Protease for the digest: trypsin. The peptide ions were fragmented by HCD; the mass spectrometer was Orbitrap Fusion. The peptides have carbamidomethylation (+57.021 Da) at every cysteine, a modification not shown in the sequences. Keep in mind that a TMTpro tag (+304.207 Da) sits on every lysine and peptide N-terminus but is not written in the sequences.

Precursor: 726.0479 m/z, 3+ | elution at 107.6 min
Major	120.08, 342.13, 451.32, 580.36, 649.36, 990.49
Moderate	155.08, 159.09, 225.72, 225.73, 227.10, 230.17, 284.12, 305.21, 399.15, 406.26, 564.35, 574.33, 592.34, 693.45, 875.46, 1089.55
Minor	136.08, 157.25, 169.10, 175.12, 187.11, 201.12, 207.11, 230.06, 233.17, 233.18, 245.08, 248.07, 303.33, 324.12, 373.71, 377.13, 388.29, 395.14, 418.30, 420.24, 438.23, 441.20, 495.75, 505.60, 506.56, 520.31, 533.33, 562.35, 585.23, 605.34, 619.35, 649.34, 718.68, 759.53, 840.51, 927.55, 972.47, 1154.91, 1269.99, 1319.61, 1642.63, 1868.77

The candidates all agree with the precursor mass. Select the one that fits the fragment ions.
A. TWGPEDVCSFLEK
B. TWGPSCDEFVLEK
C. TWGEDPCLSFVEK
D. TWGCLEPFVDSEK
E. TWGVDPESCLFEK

A; TWGPEDVCSFLEK. b and y ions that find a matching peak: 11 for A, 6 for B, 6 for C, 5 for D and 7 for E.

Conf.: 0.99
Peak annotations: b6 = 990.49 | b3 = 649.36 | y1 = 451.32 | y2 = 580.36 | immonium F = 120.08 | int(PED) = 342.13 | b1 = 406.26 | b2 = 592.34 | y3 = 693.45 | int(GPED) = 399.15 | int(PE) = 227.10 | cleaved tag = 305.21 | b5 = 875.46 | b7 = 1089.55 | immonium W = 159.09 | b2-H2O = 574.33 | int(GPE) = 284.12 | int(GP) = 155.08 | a2 = 564.35 | y2-H2O = 562.35 | int(CSF-H2O) = 377.13 | y5 = 927.55 | int(CS-H2O) = 230.06 | y4 = 840.51 | int(PEDV) = 441.20 | int(CS) = 248.07 | int(PED-H2O) = 324.12 | int(CSF) = 395.14 | int(ED) = 245.08 | b6-H2O = 972.47